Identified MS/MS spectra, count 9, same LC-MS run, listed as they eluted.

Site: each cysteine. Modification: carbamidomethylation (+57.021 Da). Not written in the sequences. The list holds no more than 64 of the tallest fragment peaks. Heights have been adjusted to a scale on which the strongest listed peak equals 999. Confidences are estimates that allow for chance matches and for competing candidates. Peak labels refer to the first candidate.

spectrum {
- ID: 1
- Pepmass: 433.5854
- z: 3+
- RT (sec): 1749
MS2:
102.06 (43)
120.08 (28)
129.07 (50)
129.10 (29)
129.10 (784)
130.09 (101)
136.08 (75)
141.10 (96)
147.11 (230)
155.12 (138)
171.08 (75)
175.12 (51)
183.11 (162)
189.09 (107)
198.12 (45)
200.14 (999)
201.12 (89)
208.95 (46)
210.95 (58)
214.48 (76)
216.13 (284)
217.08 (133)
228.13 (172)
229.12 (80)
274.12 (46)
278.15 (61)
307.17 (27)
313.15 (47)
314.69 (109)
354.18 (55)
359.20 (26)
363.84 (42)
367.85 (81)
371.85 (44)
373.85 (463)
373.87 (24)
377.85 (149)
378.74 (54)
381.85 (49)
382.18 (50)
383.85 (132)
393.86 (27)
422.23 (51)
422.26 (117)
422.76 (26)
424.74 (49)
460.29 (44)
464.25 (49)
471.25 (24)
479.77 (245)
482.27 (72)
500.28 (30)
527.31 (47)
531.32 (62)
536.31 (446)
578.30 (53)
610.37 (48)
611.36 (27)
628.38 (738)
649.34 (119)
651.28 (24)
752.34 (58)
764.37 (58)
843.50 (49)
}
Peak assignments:
- 129.10: y1-H2O+
- 130.09: y1-NH3+
- 147.11: y1+
- 198.12: internal-SK-H2O
- 200.14: a2+
- 201.12: internal-LD-CO
- 216.13: internal-SK
- 228.13: b2+
- 229.12: internal-LD
- 314.69: y6++
- 354.18: internal-PAAN
- 378.74: y7++
- 460.29: y4+
- 471.25: y9-NH3++
- 479.77: y9++
- 482.27: internal-PAANK
- 527.31: y10-H2O++
- 531.32: y5+
- 536.31: y10++
- 611.36: y6-NH3+
- 628.38: y6+
- 843.50: y8+
Top candidate: NILDSKPAANKK 0.99
Mods: none; Molecular formula: C56H99N17O18; Precursor error: -0.8 ppm

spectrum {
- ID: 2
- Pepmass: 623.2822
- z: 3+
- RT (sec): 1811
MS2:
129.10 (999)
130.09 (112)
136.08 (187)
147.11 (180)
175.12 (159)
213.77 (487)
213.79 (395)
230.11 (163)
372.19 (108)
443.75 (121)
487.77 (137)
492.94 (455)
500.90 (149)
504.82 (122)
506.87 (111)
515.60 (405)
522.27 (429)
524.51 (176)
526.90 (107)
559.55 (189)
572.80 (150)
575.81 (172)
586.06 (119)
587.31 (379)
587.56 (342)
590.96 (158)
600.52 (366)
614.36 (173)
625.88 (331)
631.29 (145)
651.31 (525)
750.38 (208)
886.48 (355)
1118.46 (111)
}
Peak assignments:
- 175.12: y1+
- 372.19: b3+
- 522.27: y4+
- 587.31: y5-CH4SO+
- 651.31: y5+
- 750.38: y6+
- 1118.46: b10+
Top candidate: DKQASEENTDVETVM[Oxidation]R 0.90
Mods: oxidation on M15; Molecular formula: C73H122N22O33S; Precursor error: -0.9 ppm

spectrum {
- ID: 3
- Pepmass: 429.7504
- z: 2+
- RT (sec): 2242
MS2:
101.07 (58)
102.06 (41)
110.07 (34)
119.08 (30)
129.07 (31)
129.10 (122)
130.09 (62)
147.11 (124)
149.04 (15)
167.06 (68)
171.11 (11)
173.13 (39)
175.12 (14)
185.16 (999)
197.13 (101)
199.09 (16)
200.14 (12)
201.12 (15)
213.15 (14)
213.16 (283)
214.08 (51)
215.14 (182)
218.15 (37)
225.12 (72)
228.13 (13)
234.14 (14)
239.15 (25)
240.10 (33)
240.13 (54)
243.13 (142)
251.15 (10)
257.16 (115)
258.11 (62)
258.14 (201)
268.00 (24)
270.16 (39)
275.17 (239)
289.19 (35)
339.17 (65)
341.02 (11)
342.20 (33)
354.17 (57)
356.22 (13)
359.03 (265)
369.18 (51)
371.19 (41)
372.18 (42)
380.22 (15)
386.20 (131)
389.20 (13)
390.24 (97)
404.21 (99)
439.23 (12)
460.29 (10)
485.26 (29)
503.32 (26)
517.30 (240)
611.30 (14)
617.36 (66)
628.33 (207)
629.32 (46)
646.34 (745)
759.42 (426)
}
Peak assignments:
- 101.07: Imm-Q
- 102.06: Imm-E
- 129.10: y1-H2O+
- 130.09: y1-NH3+
- 147.11: y1+
- 185.16: a2+
- 213.16: b2+
- 215.14: internal-LE-CO
- 225.12: internal-LE-H2O
- 240.10: internal-EQ-H2O
- 243.13: internal-LE
- 257.16: y2-H2O+
- 258.11: internal-EQ
- 258.14: y2-NH3+
- 275.17: y2+
- 342.20: b3+
- 354.17: internal-ELE-H2O
- 356.22: internal-LEL
- 371.19: internal-LEQ
- 372.18: internal-ELE
- 380.22: y6++
- 386.20: y3-H2O+
- 404.21: y3+
- 485.26: internal-LELE
- 517.30: y4+
- 628.33: y5-H2O+
- 646.34: y5+
- 759.42: y6+
Top candidate: VLELEQK 0.99
Mods: none; Molecular formula: C38H67N9O13; Precursor error: +0.5 ppm

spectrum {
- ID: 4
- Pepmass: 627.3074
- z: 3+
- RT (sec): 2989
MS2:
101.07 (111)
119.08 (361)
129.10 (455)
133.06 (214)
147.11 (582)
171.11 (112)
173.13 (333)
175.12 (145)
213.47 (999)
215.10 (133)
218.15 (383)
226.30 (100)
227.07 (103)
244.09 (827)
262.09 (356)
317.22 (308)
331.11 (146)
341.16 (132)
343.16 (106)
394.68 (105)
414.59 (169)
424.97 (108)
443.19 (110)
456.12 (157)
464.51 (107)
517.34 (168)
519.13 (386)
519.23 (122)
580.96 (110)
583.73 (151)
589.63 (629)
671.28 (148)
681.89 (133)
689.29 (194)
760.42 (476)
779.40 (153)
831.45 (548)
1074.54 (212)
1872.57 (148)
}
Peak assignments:
- 101.07: Imm-Q
- 129.10: y1-H2O+
- 147.11: y1+
- 218.15: y2+
- 262.09: b2+
- 317.22: y3+
- 331.11: b3-H2O+
- 343.16: internal-VDQ
- 443.19: internal-QANE
- 517.34: y5+
- 519.23: b5+
- 689.29: b7-H2O+
- 760.42: y7+
- 831.45: y8+
- 1074.54: y10+
Top candidate: TCSIGSTVDQANESIVAK 0.99
Mods: only the fixed ones; Molecular formula: C76H130N22O31S; Precursor error: +0.6 ppm

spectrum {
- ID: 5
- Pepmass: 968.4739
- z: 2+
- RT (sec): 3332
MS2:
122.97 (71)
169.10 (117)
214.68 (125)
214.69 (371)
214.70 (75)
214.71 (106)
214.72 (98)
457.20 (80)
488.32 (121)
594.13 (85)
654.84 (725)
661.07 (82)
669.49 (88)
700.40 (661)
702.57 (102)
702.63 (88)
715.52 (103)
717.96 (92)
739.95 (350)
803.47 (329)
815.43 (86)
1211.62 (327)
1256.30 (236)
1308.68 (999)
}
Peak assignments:
- 169.10: internal-PA
- 488.32: y4+
- 654.84: y12++
- 700.40: y6+
- 815.43: y7+
- 1211.62: y11+
- 1308.68: y12+
Top candidate: GNPASSNPPAEVDPDTVLR 0.90
Mods: none; Molecular formula: C81H130N24O31; Precursor error: -0.1 ppm

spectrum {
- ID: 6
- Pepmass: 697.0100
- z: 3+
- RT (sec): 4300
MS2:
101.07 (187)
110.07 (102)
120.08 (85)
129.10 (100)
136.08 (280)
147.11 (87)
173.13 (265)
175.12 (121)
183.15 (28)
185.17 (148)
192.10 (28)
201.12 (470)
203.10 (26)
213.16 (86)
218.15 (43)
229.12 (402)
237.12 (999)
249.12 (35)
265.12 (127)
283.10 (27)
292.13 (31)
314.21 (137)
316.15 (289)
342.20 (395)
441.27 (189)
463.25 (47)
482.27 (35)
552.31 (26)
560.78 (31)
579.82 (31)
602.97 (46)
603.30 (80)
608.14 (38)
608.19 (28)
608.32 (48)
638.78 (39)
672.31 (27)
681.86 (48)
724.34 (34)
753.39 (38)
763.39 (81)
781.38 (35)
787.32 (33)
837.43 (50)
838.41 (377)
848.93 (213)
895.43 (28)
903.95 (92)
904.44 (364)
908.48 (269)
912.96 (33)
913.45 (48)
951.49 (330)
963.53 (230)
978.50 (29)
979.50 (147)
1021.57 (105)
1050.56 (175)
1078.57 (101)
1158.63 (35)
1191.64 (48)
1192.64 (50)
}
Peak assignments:
- 101.07: Imm-Q
- 110.07: Imm-H
- 120.08: Imm-F
- 129.10: y1-H2O+
- 136.08: Imm-Y
- 147.11: y1+
- 201.12: y2-NH3+
- 218.15: y2+
- 237.12: a2+
- 265.12: b2+
- 292.13: internal-YQ
- 463.25: y5+
- 579.82: y11++
- 681.86: y13++
- 763.39: y14++
- 848.93: y16++
- 903.95: y17-H2O++
- 904.44: y17-NH3++
- 908.48: y9+
- 912.96: y17++
- 913.45: y17++ iso1
- 1021.57: y10+
- 1158.63: y11+
Top candidate: TYQGNYGFHLGFLQSGTAK 0.99
Mods: none; Molecular formula: C96H137N25O28; Precursor error: +0.8 ppm
Apparently also in the isolation window: DIIVIGNDITYR [z=2] - y1+ 175.12, b2+ 229.12, b3+ 342.20, b4+ 441.27, y4+ 552.31, y6+ 781.38, y7+ 838.41, y8+ 951.49, y9+ 1050.56

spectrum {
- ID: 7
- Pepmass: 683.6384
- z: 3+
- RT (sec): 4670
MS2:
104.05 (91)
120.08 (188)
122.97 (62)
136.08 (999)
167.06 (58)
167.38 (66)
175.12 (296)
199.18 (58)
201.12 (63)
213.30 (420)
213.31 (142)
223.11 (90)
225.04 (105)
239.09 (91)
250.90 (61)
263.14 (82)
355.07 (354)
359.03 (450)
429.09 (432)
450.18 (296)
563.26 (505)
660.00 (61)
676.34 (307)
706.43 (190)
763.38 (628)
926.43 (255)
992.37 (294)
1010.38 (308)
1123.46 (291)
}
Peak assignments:
- 136.08: Imm-Y
- 175.12: y1+
- 201.12: internal-SL
- 450.18: y3+
- 563.26: y4+
- 676.34: y5+
- 763.38: y6+
- 926.43: y7+
- 992.37: b9-H2O+
- 1010.38: b9+
- 1123.46: b10+
Top candidate: SDAYDHYSAIYSLLCDR 0.90
Mods: only the fixed ones; Molecular formula: C89H129N23O31S; Precursor error: -0.6 ppm

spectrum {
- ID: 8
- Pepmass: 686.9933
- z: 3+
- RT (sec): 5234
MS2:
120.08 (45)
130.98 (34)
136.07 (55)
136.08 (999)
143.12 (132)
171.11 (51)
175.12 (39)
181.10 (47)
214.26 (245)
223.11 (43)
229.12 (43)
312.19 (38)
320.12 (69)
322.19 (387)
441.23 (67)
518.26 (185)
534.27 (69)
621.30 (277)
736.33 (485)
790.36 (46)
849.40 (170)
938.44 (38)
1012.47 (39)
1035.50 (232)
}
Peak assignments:
- 120.08: Imm-F
- 136.08: Imm-Y
- 143.12: a2+
- 171.11: b2+
- 175.12: y1+
- 229.12: internal-LD
- 312.19: internal-LPT
- 322.19: y2+
- 441.23: internal-PTLE
- 534.27: y4+
- 621.30: y5+
- 736.33: y6+
- 849.40: y7+
- 1012.47: y8+
Top candidate: GLPTLEFSDSYLDSPDFR 0.90
Mods: none; Molecular formula: C93H135N21O32; Precursor error: -0.1 ppm

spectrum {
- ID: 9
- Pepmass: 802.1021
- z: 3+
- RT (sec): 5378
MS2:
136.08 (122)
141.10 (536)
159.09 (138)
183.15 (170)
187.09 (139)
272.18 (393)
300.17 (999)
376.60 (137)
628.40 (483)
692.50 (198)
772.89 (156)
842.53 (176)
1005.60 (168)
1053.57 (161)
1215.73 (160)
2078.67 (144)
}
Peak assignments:
- 136.08: Imm-Y
- 159.09: Imm-W
- 272.18: a2+
- 300.17: b2+
- 628.40: y6+
- 842.53: y8+
- 1005.60: y9+
- 1215.73: y11+
Top candidate: LWLEAM[Oxidation]DGKEPIYTLPAIISK 0.90
Mods: oxidation on M6; Molecular formula: C112H178N24O32S; Precursor error: +3.5 ppm

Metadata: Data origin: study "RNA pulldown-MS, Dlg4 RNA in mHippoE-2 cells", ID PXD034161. In terms of species, the sample is from Mus musculus. The study seeks RNA-binding proteins that prefer m6A-modified RNA, using a biotinylated RNA bait from a known m6A site in the Dlg4 (PSD-95) mRNA 3'-UTR. Lysates of a mouse hippocampal cell line were pulled down with m6A-RNA, unmodified A-RNA or no RNA, and the eluates were compared by proteomics. Biotinylated synthetic RNA baits (A or m6A) on streptavidin-agarose incubated with mHippoE-2 cell lysate, washed at least five times, eluted with free biotin; LC-MS/MS on Q Exactive HF. Conditions of this sample: strain: mHippoE-2; material: hippocampal cell line lysate; extract: RNA pulldown, streptavidin-agarose, biotin elution. Protease used: trypsin. The peptides were measured on Q Exactive HF.